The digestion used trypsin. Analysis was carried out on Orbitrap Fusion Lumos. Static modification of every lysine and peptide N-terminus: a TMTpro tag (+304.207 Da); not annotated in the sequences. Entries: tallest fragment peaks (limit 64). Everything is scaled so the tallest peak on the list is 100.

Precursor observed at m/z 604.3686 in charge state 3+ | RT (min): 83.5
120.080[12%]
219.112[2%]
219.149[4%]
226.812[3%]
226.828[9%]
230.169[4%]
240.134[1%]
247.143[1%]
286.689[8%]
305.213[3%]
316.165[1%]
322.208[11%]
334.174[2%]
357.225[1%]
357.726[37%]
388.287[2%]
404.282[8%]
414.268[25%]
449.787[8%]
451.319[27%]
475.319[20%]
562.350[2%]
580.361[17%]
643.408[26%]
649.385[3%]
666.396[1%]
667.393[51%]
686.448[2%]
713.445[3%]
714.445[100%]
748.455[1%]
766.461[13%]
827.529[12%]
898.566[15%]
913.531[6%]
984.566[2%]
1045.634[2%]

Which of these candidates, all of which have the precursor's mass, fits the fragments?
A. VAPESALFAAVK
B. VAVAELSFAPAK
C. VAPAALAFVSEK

The answer is C. The counts of b and y ions that match are 3 for A, 3 for B and 13 for C.

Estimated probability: 99%
Fragment matches: 714.445 [b_5] | 667.393 [y_3] | 451.319 [y_1] | 643.408 [b_4] | 475.319 [b_2] | 580.361 [y_2] | 898.566 [b_7] | 766.461 [y_4] | 120.080 [imm F] | 827.529 [b_6] | 404.282 [b_1] | 913.531 [y_5] | 219.149 [int(FV-CO)] | 649.385 [y_3-H2O] | 305.213 [intact tag] | 562.350 [y_2-H2O] | 1045.634 [b_8] | 686.448 [a_5] | 984.566 [y_6] | 334.174 [int(FVS)] | 219.112 [int(AF)] | 748.455 [y_4-H2O] | 240.134 [int(APA)] | 316.165 [int(FVS-H2O)] | 247.143 [int(FV)]